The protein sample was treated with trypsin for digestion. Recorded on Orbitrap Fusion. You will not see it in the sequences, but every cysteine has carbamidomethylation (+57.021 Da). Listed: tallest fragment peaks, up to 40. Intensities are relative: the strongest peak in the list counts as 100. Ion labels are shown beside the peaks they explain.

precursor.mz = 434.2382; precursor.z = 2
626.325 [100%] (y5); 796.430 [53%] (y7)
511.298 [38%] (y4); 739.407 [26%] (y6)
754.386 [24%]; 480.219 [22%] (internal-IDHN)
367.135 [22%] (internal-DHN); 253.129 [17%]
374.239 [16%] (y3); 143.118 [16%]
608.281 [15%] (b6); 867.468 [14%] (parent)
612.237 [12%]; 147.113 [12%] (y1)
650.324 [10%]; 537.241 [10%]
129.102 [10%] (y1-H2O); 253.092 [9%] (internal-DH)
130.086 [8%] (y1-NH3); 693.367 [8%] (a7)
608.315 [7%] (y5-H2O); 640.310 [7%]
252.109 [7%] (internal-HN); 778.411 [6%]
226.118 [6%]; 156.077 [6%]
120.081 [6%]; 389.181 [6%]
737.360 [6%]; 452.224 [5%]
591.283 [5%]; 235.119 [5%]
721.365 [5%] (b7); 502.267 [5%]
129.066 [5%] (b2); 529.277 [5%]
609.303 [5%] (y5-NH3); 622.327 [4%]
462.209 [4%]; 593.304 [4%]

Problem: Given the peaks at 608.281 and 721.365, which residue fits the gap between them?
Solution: It works out to 113.084, which fits leucine or isoleucine (L/I) (residue mass 113.084).

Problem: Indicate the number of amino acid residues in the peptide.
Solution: Length: 8 residues.

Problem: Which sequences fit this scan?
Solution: {"AGIDHNIK": "99%"}

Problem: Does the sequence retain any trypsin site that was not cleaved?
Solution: Zero.

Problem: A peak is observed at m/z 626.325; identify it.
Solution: m/z 626.325 is assigned as y5, that is, the last 5 residues (DHNIK), charge 1+.

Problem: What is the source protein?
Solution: Malate dehydrogenase (mdh, A0A0V8RY54), residues 306 to 313.